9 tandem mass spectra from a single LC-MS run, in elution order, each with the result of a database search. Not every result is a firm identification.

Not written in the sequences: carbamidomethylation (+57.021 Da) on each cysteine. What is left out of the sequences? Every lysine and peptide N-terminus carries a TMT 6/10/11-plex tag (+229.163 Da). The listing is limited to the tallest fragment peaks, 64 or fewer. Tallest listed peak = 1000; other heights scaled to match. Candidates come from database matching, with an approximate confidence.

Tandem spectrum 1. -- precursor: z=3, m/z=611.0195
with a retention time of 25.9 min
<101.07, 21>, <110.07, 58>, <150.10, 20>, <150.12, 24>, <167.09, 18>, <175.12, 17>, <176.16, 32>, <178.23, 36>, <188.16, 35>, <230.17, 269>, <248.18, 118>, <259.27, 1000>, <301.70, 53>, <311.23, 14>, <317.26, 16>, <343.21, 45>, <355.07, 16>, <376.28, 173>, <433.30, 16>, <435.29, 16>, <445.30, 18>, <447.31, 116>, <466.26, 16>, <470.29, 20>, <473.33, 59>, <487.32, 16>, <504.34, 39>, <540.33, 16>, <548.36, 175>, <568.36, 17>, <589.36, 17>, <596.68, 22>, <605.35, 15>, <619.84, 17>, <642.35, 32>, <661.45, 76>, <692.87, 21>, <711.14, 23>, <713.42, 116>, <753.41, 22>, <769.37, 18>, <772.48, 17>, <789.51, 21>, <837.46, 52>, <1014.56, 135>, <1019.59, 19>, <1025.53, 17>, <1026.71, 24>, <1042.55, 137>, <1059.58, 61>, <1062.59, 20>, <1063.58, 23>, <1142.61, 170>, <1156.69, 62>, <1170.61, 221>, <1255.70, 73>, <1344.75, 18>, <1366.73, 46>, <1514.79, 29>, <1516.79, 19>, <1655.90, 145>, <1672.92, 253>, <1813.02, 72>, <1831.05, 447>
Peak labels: y1 +K = 376.28; y2 +A = 447.31; y3 +T = 548.36; y4 +L = 661.45; y5 +Q = 789.51; y11 = 1344.75; b2 +TR = 487.32; b4 +PQ(deam) = 713.42; b8 = 1042.55; b9 +Q = 1170.61; b10^2+ +L = 642.35; b11^2+ +T = 692.87; y5-17 = 772.48; b2-17 = 470.29; b5-17 = 753.41; b8-17 = 1025.53; b11-18 = 1366.73; a8 = 1014.56; a9 = 1142.61; p-17^3+ = 605.35; p = 1831.05; Imm-Q = 101.07; cleaved tag = 230.17
Potential peptides:
1. TRPQ(deam)GSGQQLTAK [highly likely]
Modifications: deamidation on Q4
Chemical formula: C72[13C]8H137N21[15N]2O25
Monoisotopic mass: 1830.0365 Da

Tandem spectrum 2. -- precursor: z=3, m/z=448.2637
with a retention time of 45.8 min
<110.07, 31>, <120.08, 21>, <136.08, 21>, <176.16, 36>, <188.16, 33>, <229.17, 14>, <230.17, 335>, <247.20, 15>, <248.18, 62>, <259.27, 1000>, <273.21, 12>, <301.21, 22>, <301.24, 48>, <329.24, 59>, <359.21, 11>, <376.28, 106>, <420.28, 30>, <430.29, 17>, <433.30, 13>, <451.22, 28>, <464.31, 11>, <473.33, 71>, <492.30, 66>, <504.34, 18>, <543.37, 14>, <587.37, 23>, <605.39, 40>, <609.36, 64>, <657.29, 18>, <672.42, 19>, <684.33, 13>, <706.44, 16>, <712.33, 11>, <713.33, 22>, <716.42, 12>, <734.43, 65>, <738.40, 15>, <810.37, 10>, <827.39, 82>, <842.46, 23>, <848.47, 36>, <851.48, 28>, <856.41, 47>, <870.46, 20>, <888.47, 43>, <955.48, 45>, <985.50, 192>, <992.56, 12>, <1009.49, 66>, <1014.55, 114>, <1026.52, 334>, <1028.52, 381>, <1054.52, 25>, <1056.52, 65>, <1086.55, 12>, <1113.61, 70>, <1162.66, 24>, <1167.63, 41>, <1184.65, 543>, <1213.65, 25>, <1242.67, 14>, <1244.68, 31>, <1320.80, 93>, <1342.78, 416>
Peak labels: -
Potential peptides: unidentified

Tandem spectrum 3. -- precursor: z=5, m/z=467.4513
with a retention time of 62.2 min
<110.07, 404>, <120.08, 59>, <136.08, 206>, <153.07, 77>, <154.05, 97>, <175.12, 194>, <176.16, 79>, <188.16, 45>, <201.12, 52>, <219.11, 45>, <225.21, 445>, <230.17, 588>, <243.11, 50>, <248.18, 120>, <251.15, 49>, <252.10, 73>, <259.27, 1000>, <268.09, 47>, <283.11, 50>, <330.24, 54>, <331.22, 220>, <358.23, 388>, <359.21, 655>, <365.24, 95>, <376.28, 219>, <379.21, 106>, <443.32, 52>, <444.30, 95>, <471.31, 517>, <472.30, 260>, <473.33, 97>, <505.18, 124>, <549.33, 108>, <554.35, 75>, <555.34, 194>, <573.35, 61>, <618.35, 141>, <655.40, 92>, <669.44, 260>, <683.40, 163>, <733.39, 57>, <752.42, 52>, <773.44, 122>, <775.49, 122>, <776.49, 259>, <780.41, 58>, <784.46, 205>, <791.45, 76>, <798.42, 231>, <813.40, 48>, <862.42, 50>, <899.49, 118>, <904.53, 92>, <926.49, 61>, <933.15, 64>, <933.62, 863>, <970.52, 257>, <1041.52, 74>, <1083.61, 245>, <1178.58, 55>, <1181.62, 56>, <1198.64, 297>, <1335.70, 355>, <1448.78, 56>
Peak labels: y1 +R = 175.12; y3 +KH = 669.44; y4 +D = 784.46; y5 +D = 899.49; y6 +A = 970.52; y7 +L = 1083.61; y8 +D = 1198.64; y9 +H = 1335.70; y10 +L = 1448.78; b1 +E = 359.21; b2 +L = 472.30; b3 +T = 573.35; y8-17 = 1181.62; b3-18 = 555.34; a1 = 331.22; a2 = 444.30; Imm-H = 110.07; Imm-Y = 136.08; cleaved tag = 230.17
Potential peptides:
1. ELTM(ox)YLHDLADDKHR with an M+2 precursor [almost certain]
Modifications: oxidation on M4
Chemical formula: C96[13C]8H165N25[15N]2O31S
Monoisotopic mass: 2330.2095 Da

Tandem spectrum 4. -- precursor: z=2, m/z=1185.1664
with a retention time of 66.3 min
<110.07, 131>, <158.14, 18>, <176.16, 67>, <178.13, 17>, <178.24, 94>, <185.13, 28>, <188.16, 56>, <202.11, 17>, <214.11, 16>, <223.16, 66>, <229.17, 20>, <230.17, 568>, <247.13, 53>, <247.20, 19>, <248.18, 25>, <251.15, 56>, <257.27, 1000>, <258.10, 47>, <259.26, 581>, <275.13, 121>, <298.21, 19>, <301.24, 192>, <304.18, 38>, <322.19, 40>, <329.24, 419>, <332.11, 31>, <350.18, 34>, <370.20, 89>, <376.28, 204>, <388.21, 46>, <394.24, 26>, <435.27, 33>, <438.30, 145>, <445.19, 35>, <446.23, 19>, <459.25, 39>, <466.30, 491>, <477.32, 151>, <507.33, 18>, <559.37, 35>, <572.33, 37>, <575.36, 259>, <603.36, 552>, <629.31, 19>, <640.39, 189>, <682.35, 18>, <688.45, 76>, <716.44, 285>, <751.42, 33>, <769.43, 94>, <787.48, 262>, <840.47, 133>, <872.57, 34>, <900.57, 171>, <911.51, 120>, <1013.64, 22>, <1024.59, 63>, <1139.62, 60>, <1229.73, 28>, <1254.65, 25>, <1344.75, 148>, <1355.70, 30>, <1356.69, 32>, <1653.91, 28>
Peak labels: y1 +K = 376.28; y2 +T = 477.32; y3 +Y = 640.39; y4 +E = 769.43; y5 +A = 840.47; y6 +A = 911.51; y7 +I = 1024.59; y8 +D = 1139.62; y9 +D = 1254.65; y10 +T = 1355.70; b1 +V = 329.24; b2 +H = 466.30; b3 +H = 603.36; b4 +I = 716.44; b5 +A = 787.48; b6 +L = 900.57; b7 +L = 1013.64; b9 +TD = 1229.73; b10 +D = 1344.75; y4-18 = 751.42; a1 = 301.24; a2 = 438.30; a3 = 575.36; a4 = 688.45; a6 = 872.57; IA internal = 185.13; HI-28 internal = 223.16; HH-28 internal = 247.13; HI internal = 251.15; HH internal = 275.13; IAL internal = 298.21; HIA internal = 322.19; TDD internal = 332.11; HHI internal = 388.21; HIAL internal = 435.27; LTDD internal = 445.19; HHIA internal = 459.25; Imm-H = 110.07; cleaved tag = 230.17
Potential peptides:
1. VHHIALLTDDIAAEYTK with an M+1 precursor [almost certain]
Modifications: only the fixed ones
Chemical formula: C102[13C]8H176N24[15N]2O31
Monoisotopic mass: 2367.3204 Da

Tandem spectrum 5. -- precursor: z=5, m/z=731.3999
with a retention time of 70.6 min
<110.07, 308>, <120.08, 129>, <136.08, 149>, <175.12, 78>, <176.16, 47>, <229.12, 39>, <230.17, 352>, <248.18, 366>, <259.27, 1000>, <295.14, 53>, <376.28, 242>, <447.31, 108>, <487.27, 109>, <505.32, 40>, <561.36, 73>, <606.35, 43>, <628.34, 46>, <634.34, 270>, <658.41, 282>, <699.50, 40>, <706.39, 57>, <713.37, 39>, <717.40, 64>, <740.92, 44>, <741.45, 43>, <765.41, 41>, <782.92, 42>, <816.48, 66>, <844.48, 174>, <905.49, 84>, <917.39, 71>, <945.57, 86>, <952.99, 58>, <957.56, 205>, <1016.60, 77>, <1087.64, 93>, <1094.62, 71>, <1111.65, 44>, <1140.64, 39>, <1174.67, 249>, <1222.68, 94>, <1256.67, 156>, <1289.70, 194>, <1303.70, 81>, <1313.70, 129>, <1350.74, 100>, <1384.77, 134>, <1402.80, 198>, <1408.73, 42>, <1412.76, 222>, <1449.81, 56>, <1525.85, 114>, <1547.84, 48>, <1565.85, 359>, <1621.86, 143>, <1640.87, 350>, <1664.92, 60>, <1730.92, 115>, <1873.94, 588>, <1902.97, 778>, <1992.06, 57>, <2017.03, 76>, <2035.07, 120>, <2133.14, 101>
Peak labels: y1 +R = 175.12; y6 = 945.57; y7 +A = 1016.60; y8 +A = 1087.64; y9 +S = 1174.67; y10 +D = 1289.70; y11 +L = 1402.80; y12 +Y = 1565.85; y13 +V = 1664.92; b2 +EQ = 487.27; b3 +F = 634.34; b5 +PI = 844.48; b6 +L = 957.56; b7 +H = 1094.62; b8 +Q = 1222.68; b9 +Q = 1350.74; b10 +V = 1449.81; b11^2+ +N(deam) = 782.92; b12 +G = 1621.86; b14 +HD = 1873.94; y11-18 = 1384.77; y12-18 = 1547.84; a3 = 606.35; a5 = 816.48; DL internal = 229.12; Imm-H = 110.07; Imm-F = 120.08; Imm-Y = 136.08; cleaved tag = 230.17
Potential peptides:
1. EQFPILHQQVN(deam)GHDLVYLDSAATSQKPR with an M+2 precursor [highly likely]
2. EQFPILHQQVNGHDLVYLDSAATSQKPR with an M+3 precursor [less likely]
Modifications: deamidation on N11
Chemical formula: C157[13C]8H258N42[15N]2O49
Monoisotopic mass: 3649.9258 Da

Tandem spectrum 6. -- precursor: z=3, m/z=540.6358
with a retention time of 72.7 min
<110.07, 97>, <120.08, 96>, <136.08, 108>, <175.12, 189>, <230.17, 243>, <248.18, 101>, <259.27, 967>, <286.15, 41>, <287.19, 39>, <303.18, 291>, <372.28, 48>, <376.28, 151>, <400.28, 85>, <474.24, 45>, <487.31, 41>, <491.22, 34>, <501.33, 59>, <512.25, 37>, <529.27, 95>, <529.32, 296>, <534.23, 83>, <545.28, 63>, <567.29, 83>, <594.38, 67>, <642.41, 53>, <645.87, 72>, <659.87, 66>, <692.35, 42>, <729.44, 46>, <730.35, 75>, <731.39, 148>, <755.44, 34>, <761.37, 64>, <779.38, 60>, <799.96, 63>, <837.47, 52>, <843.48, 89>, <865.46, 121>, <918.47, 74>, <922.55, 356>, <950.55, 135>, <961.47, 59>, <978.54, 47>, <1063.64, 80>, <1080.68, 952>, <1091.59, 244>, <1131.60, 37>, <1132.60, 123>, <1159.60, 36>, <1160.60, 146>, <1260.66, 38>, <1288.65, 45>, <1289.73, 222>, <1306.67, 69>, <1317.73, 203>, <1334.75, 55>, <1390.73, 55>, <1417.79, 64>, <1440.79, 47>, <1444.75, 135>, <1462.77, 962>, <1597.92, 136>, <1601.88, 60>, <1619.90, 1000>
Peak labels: -
Potential peptides: unassigned

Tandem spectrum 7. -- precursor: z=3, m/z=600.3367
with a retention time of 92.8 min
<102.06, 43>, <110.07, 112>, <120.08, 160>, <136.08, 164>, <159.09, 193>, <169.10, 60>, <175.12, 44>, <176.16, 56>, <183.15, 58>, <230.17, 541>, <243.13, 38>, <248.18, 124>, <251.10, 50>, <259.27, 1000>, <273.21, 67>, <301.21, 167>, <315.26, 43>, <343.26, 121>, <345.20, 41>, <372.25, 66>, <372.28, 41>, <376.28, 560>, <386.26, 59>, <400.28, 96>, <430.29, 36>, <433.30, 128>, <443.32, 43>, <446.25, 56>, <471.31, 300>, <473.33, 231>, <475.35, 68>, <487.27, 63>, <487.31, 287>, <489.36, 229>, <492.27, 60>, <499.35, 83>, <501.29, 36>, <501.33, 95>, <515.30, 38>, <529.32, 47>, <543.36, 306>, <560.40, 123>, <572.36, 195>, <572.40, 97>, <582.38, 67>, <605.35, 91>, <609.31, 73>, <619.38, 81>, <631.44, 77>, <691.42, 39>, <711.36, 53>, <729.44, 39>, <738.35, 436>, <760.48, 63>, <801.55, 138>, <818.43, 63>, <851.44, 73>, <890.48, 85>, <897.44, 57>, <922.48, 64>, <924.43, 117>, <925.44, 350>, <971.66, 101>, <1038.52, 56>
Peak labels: y1 +K = 376.28; y2 +L = 489.36; y3 +A = 560.40; y4 +A = 631.44; y5 +E = 760.48; b1 +D = 345.20; b2 +T = 446.25; b3 +Y = 609.31; b4 +E = 738.35; b5 +W = 924.43; Imm-E = 102.06; Imm-Y = 136.08; Imm-W = 159.09; cleaved tag = 230.17; b5 M+1 = 925.44
Potential peptides:
1. DTYEWLEAALK with an M+2 precursor [almost certain]
Modifications: only the fixed ones
Chemical formula: C78[13C]8H131N15[15N]2O24
Monoisotopic mass: 1795.9762 Da

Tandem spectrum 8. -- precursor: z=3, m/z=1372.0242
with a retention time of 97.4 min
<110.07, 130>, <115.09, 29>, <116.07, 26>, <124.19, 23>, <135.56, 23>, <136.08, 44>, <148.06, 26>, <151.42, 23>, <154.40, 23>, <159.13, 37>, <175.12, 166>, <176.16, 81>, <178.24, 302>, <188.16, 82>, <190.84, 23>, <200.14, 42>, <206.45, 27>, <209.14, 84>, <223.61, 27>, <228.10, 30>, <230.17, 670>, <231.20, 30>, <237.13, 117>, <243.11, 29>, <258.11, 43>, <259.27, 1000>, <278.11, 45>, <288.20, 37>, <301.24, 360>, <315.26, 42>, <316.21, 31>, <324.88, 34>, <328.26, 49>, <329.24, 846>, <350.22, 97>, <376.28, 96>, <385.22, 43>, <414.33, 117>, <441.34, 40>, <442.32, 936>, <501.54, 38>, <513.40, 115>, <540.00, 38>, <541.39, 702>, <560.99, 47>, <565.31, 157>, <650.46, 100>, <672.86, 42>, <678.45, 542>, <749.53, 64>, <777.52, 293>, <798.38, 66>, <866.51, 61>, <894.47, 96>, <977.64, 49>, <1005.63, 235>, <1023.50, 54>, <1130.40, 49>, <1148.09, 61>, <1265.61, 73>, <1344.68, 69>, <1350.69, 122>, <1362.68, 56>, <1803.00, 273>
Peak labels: y1 +R = 175.12; y2 +L = 288.20; y4 +YN = 565.31; y7 +LSE = 894.47; y10 +NQE = 1265.61; b1 +V = 329.24; b2 +I = 442.32; b3 +V = 541.39; b4 +H = 678.45; b5 +V = 777.52; b7 +ID = 1005.63; y3-17 = 385.22; b15-64 = 1803.00; a1 = 301.24; a2 = 414.33; a3 = 513.40; a4 = 650.46; a5 = 749.53; a7 = 977.64; VH-28 internal = 209.14; VH internal = 237.13; NQ internal = 243.11; QE internal = 258.11; YN internal = 278.11; IVH internal = 350.22; Imm-H = 110.07; Imm-Y = 136.08; cleaved tag = 230.17
Potential peptides:
1. VIVHVIDM(ox)SGLEGRDPYDDYLTINQELSEYNLR with an M+2 precursor [highly likely]
Modifications: oxidation on M8
Chemical formula: C178[13C]4H284N45[15N]O60S
Monoisotopic mass: 4111.0411 Da

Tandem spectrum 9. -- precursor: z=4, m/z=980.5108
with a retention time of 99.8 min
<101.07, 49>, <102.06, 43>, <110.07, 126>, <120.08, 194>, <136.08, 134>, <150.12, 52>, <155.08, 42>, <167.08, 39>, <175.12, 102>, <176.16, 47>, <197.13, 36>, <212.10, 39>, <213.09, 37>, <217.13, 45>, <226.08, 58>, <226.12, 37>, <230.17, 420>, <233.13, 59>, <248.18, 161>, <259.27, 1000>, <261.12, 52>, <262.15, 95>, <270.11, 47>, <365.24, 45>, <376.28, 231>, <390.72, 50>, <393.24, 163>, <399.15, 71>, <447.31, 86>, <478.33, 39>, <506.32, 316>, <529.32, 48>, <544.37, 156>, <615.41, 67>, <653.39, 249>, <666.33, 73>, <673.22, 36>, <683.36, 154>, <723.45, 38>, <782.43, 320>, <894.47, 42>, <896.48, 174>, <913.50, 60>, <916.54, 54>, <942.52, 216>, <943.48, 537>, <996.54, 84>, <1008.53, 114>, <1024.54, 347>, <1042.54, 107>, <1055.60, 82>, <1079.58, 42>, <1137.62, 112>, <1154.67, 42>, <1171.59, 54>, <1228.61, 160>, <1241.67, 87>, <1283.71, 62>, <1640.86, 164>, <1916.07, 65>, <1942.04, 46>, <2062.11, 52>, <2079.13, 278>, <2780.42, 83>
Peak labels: y1 +R = 175.12; y5 = 683.36; y7 +PY = 943.48; y8 +V = 1042.54; y9 +E = 1171.59; y10 +G = 1228.61; y23 = 2780.42; b1 +Y = 393.24; b2 +I = 506.32; b3 +F = 653.39; b4 +E = 782.43; b5 +N = 896.48; b6 +Q = 1024.54; b7 +L = 1137.62; b14 = 2079.13; y5-17 = 666.33; b12-17^2+ = 916.54; b14-17 = 2062.11; a1 = 365.24; a2 = 478.33; a6 = 996.54; PG internal = 155.08; VP internal = 197.13; PN(deam) internal = 213.09; PY-28 internal = 233.13; PY internal = 261.12; GPN(deam) internal = 270.11; EGPN(deam) internal = 399.15; GSLK internal = 615.41; Imm-Q = 101.07; Imm-E = 102.06; Imm-F = 120.08; Imm-Y = 136.08; cleaved tag = 230.17
Potential peptides:
1. YIFENQLPGSLKDDIVEGPN(deam)GEVPYPFTYR with an M+2 precursor [highly likely]
Modifications: deamidation on N20
Chemical formula: C176[13C]8H272N38[15N]2O54
Monoisotopic mass: 3915.9977 Da

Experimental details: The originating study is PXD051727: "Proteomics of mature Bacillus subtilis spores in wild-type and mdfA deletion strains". The sample was taken from Bacillus subtilis PY79. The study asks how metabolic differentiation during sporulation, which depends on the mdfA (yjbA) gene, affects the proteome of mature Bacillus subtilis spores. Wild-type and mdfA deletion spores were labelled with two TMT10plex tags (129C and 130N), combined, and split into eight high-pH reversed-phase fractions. Experimental condition: strain: PY79; material: mature spores; extract: high pH reversed-phase peptide fraction; fraction: 4. Enzyme used for proteolysis: trypsin. Acquisition instrument: Orbitrap Fusion.